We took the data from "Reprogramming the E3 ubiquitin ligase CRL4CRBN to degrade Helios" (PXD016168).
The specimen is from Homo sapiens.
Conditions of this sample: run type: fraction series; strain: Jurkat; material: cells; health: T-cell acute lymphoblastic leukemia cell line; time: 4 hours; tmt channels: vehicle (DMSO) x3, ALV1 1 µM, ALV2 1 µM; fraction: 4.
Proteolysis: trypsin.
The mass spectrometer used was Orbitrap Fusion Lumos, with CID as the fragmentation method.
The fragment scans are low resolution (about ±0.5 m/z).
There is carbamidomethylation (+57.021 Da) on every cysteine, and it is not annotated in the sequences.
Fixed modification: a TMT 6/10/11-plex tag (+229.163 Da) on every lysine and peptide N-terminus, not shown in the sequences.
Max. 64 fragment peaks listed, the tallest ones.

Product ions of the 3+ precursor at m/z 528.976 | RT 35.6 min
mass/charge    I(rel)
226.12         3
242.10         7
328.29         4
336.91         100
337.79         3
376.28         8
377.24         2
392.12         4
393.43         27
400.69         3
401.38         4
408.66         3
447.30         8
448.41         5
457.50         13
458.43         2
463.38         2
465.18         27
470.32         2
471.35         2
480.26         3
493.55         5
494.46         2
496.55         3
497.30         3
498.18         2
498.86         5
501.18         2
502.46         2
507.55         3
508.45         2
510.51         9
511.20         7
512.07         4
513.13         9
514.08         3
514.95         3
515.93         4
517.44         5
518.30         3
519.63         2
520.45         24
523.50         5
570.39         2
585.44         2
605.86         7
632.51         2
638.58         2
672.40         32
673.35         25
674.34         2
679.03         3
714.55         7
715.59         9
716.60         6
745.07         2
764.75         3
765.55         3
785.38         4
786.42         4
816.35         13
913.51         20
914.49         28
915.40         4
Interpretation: NNDVLQPQAK
Conf.: 0.95
Formula: C63[13C]8H119N17[15N]2O21
Explained intensity: 41%
Cleavages seen: 4 of 9
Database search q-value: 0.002
Neutral mass: 1583.906 Da
Explained peaks: 336.91 is y4++ or b4++, 376.28 is y1, 377.24 is y1 13C, 393.43 is b5++, 447.30 is y2, 457.50 is y6++ or b6++, 672.40 is y4, 785.38 is b5, 913.51 is y6 or b6